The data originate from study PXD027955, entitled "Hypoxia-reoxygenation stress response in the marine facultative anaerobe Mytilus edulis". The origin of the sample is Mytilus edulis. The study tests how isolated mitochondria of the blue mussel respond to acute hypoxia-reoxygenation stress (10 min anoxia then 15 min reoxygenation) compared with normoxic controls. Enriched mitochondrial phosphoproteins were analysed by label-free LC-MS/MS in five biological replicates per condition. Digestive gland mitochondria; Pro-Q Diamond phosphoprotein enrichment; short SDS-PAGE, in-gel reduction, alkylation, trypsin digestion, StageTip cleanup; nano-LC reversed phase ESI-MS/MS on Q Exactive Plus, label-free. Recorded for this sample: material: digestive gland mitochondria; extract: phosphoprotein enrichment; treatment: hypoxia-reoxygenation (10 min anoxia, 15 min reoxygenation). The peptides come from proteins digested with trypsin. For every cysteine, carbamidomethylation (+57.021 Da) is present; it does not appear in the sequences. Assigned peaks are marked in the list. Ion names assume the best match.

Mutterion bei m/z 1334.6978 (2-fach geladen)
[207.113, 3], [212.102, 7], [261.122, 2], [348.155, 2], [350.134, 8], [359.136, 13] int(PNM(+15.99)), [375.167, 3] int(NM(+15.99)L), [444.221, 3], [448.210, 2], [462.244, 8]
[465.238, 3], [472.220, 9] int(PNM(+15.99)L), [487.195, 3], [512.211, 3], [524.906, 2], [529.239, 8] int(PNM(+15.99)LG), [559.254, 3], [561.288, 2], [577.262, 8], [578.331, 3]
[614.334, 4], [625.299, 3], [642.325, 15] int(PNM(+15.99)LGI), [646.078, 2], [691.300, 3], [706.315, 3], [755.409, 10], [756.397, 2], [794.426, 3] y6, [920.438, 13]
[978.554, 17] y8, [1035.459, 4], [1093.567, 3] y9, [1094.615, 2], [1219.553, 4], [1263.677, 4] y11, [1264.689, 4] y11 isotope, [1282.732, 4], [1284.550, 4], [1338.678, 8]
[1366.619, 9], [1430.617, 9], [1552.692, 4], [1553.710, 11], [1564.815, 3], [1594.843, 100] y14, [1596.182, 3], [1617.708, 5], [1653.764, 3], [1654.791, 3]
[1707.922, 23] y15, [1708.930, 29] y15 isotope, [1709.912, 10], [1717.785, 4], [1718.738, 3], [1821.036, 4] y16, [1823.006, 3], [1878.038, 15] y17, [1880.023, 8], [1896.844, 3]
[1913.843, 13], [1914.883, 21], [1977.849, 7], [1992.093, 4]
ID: GYVPNM(+15.99)LGIIPYAGIDLAIYETLR
Certainty: 90%
Also possible: none
Molecular formula: C124H194N28O35S; Calculated monoisotopic mass: 2667.3982 Da; Precursor mass error: -6.4 ppm; Cleavages seen: 8 of 23; Protein's organism: Mytilus edulis; Residues whose order the peaks leave open: G1-L7, P11-A13, G14-I15, L17-A18, I19-R24